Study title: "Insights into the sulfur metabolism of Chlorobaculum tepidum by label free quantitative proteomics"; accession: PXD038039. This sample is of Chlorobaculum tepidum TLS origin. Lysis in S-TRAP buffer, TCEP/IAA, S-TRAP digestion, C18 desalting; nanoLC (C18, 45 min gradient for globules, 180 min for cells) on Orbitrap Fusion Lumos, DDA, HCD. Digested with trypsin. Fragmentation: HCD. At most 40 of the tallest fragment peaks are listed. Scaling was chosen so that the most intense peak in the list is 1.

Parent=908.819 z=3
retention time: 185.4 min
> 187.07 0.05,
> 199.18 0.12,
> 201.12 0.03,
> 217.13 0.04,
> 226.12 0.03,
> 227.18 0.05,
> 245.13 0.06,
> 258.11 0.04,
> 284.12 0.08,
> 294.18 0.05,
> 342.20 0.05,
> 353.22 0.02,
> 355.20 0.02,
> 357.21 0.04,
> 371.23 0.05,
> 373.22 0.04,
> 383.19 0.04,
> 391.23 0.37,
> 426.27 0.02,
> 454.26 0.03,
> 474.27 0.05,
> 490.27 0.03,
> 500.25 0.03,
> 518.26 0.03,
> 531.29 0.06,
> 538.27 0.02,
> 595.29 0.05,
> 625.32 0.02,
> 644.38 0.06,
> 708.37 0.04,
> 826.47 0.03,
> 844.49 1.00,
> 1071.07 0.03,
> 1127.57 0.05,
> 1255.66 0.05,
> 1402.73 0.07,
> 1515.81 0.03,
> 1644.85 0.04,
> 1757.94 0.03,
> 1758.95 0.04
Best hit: LIDAATPADVLELFKQEERDLPQI (90%)
Mods: none; Calculated mass: 2723.4382 Da; Intensity explained: 20%; Bond coverage: 10 of 23; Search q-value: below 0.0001; Source protein: PTS system, IIA component (CT0235, Q8KFT7)
Assignments: 199.18 a2 | 227.18 b2 | 342.20 b3 | 357.21 y3 | 500.25 y8 2+ | 1127.57 y9 | 1255.66 y10 | 1402.73 y11 | 1515.81 y12 | 1644.85 y13 | 1757.94 y14 | 1758.95 y14 iso1